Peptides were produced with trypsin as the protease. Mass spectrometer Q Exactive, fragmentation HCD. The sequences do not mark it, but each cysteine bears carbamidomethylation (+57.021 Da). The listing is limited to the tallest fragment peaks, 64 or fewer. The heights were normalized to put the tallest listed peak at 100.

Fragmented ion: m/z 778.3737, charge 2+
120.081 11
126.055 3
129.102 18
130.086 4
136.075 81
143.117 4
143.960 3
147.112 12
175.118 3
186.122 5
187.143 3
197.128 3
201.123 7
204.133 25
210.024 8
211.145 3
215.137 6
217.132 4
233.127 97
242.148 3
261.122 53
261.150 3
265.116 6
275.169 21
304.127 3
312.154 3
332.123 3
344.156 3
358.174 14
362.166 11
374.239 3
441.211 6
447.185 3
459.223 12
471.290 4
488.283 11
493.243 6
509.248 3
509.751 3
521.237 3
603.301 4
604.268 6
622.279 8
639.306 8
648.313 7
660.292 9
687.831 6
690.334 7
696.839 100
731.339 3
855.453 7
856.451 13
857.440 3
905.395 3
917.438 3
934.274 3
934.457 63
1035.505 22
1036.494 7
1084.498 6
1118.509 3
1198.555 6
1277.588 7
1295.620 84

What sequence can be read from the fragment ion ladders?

The precursor ion (m/z 778.3737, charge 2+) has a neutral mass of 1554.733 Da.

y-ion ladder, read starting at the C-terminus, from H2O plus a proton (19.018):
y1 147.112: +128.094 = K
y2 204.133: +57.021 = G
y3 275.169: +71.036 = A
y4 374.239: +99.070 = V
y5 488.283: +114.044 = N
y6 603.301: +115.018 = D
y7 690.334: +87.033 = S
y9 934.457: +244.123 = possibly F + P, or L/I + M (order not shown)
y10 1035.505: +101.048 = T
y12 1295.620: +260.115 = possibly L/I + M(+15.99), or P + Y (order not shown)
Last y -> MH+ (whole peptide): 260.12 = possibly L/I + M(+15.99), or P + Y (order not shown)

b ions in order from the N-terminus, measured from a proton (1.007):
b2 261.122: +260.115 = possibly L/I + M(+15.99), or P + Y (order not shown)
b3 358.174: +97.052 = P
b4 521.237: +163.063 = Y
b5 622.279: +101.042 = T

So far the sequence reads <gap 260.115>PYT<gap 244.123>SDNVAGK, with masses in place of the unread parts.

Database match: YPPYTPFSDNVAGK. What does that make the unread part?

YP weighs 260.116, for the gap of 260.115.
PF weighs 244.121, for the gap of 244.123.
Total: 1554.735 Da calculated, 1554.733 Da from the precursor.

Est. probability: 99%
Fragment assignments: 120.081 -> imm F, 129.102 -> y1-H2O, 130.086 -> y1-NH3, 136.075 -> imm Y, 147.112 -> y1, 186.122 -> y2-H2O, 204.133 -> y2, 233.127 -> a2, 261.122 -> b2, 265.116 -> internal YT, 275.169 -> y3, 344.156 -> internal PYT-H2O, 358.174 -> b3, 362.166 -> internal PYT, 374.239 -> y4, 447.185 -> internal PFSD, 459.223 -> y9-NH3^2, 488.283 -> y5, 493.243 -> a4, 509.248 -> y10-H2O^2, 509.751 -> y10-H2O^2 iso1, 521.237 -> b4, 603.301 -> y6, 604.268 -> b5-H2O, 622.279 -> b5, 639.306 -> y12-H2O^2, 648.313 -> y12^2, 660.292 -> internal PFSDNV, 687.831 -> y13-H2O^2, 690.334 -> y7, 696.839 -> y13^2, 917.438 -> y9-NH3, 934.457 -> y9, 1035.505 -> y10, 1295.620 -> y12